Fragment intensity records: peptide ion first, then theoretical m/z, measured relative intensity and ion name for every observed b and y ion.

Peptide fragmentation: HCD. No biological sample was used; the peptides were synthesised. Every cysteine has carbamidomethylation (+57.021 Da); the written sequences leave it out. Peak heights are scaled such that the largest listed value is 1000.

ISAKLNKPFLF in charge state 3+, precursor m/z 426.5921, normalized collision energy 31
• 166.086 | 1000 y1
• 201.123 | 190 b2
• 279.170 | 500 y2
• 400.255 | 740 b4
• 426.239 | 90 y3
• 426.769 | 60 b8 2+
• 500.303 | 160 b9 2+
• 503.808 | 510 y8 2+
• 523.292 | 820 y4
• 539.326 | 180 y9 2+
• 582.842 | 730 y10 2+
• 627.382 | 40 b6
• 651.386 | 240 y5
• 755.477 | 100 b7
• 765.429 | 440 y6
• 878.513 | 520 y7
• 999.599 | 210 b9
• 1006.608 | 150 y8

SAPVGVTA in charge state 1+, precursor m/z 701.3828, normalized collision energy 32
• 159.076 | 40 b2
• 191.103 | 300 y2
• 256.129 | 460 b3
• 347.193 | 60 y4
• 355.198 | 150 b4
• 412.219 | 310 b5
• 446.261 | 30 y5
• 511.287 | 190 b6
• 543.314 | 1000 y6
• 612.335 | 50 b7

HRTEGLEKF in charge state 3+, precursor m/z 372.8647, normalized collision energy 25
• 147.587 | 81 b2 2+
• 166.086 | 1000 y1
• 262.632 | 135 b4 2+
• 291.143 | 162 b5 2+
• 294.181 | 108 y2
• 347.685 | 351 b6 2+
• 412.213 | 892 y7 2+
• 423.224 | 54 y3
• 476.254 | 406 b8 2+
• 490.264 | 81 y8 2+
• 524.258 | 81 b4
• 581.279 | 243 b5
• 593.329 | 81 y5
• 694.363 | 487 b6
• 823.420 | 784 y7

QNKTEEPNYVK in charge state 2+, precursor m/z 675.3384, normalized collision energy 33
• 147.113 | 650 y1
• 243.109 | 170 b2
• 246.181 | 430 y2
• 409.245 | 190 y3
• 471.220 | 70 b8 2+
• 552.751 | 40 b9 2+
• 554.288 | 260 y9 2+
• 601.294 | 60 b5
• 602.286 | 70 b10 2+
• 611.309 | 100 y10 2+
• 620.340 | 1000 y5
• 730.337 | 60 b6
• 749.383 | 370 y6
• 878.425 | 400 y7
• 941.432 | 70 b8
• 979.473 | 970 y8
• 1104.496 | 50 b9
• 1107.568 | 390 y9
• 1203.564 | 30 b10

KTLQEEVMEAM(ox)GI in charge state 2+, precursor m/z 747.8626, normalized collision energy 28
• 132.102 | 90 y1
• 189.123 | 400 y2
• 230.150 | 60 b2
• 336.159 | 1000 y3
• 343.234 | 70 b3
• 365.193 | 30 b6 2+
• 407.196 | 370 y4
• 414.727 | 60 b7 2+
• 471.293 | 120 b4
• 480.247 | 140 b8 2+
• 544.768 | 520 b9 2+
• 580.287 | 340 b10 2+
• 600.335 | 180 b5
• 653.805 | 90 b11 2+
• 667.279 | 170 y6
• 682.315 | 80 b12 2+
• 729.378 | 280 b6
• 766.347 | 50 y7
• 828.446 | 860 b7
• 959.487 | 580 b8
• 1088.529 | 660 b9
• 1159.566 | 800 b10
• 1306.602 | 110 b11
• 1363.623 | 60 b12

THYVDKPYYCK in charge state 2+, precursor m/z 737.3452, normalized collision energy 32
• 147.113 | 50 y1
• 239.114 | 1000 b2
• 307.143 | 270 y2
• 402.177 | 460 b3
• 470.207 | 120 y3
• 501.246 | 60 b4
• 616.273 | 110 b5
• 686.821 | 150 y10 2+
• 730.323 | 420 y5
• 858.418 | 210 y6
• 973.445 | 110 y7
• 1072.513 | 300 y8
• 1235.577 | 520 y9

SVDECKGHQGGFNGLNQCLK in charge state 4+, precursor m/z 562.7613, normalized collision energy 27
• 147.113 | 80 y1
• 187.108 | 130 b2
• 260.197 | 30 y2
• 302.135 | 50 b3
• 331.668 | 70 y5 2+
• 388.210 | 30 y6 2+
• 420.228 | 110 y3
• 431.177 | 30 b4
• 472.870 | 50 b13 3+
• 491.877 | 60 b14 3+
• 521.225 | 10 b9 2+
• 548.286 | 140 y4
• 549.735 | 10 b10 2+
• 578.246 | 30 b11 2+
• 591.208 | 10 b5
• 610.273 | 20 b17 3+
• 651.780 | 160 b12 2+
• 662.329 | 1000 y5
• 663.616 | 10 b18 3+
• 687.979 | 20 y18 3+
• 701.311 | 10 b19 3+
• 708.802 | 90 b13 2+
• 737.312 | 880 b14 2+
• 765.368 | 10 y14 2+
• 775.413 | 30 y6
• 793.854 | 60 b15 2+
• 832.435 | 30 y7
• 850.876 | 20 b16 2+
• 913.383 | 20 b8
• 1041.442 | 10 b9

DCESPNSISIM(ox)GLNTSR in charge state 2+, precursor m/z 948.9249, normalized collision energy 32
• 175.119 | 90 y1
• 262.151 | 90 y2
• 276.065 | 540 b2
• 363.199 | 130 y3
• 405.107 | 280 b3
• 454.237 | 10 y8 2+
• 477.242 | 270 y4
• 492.139 | 210 b4
• 589.192 | 20 b5
• 590.326 | 50 y5
• 647.347 | 420 y6
• 703.235 | 30 b6
• 703.359 | 280 y13 2+
• 746.875 | 30 y14 2+
• 790.267 | 80 b7
• 794.383 | 380 y7
• 903.351 | 40 b8
• 907.467 | 180 y8
• 994.499 | 1000 y9
• 1107.583 | 190 y10
• 1194.615 | 180 y11
• 1308.658 | 80 y12
• 1405.710 | 430 y13
• 1492.742 | 110 y14
• 1621.785 | 20 y15

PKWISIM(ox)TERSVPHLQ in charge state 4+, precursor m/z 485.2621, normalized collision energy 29
• 147.076 | 490 y1
• 226.155 | 180 b2
• 260.160 | 300 y2
• 306.679 | 50 b5 2+
• 363.221 | 30 b6 2+
• 397.219 | 50 y3
• 405.205 | 30 y10 3+
• 412.234 | 130 b3
• 418.741 | 40 y7 2+
• 420.225 | 20 b10 3+
• 442.899 | 90 y11 3+
• 449.236 | 30 b11 3+
• 471.910 | 20 y12 3+
• 482.259 | 60 b12 3+
• 483.262 | 90 y8 2+
• 494.272 | 310 y4
• 525.318 | 60 b4
• 533.786 | 450 y9 2+
• 560.296 | 110 b14 3+
• 593.341 | 40 y5
• 607.303 | 1000 y10 2+
• 612.350 | 190 b5
• 614.329 | 80 y15 3+
• 663.845 | 250 y11 2+
• 673.350 | 30 b11 2+
• 680.373 | 40 y6
• 707.361 | 170 y12 2+
• 722.884 | 150 b12 2+
• 725.434 | 50 b6
• 763.903 | 30 y13 2+
• 771.411 | 60 b13 2+
• 839.940 | 30 b14 2+
• 856.943 | 30 y14 2+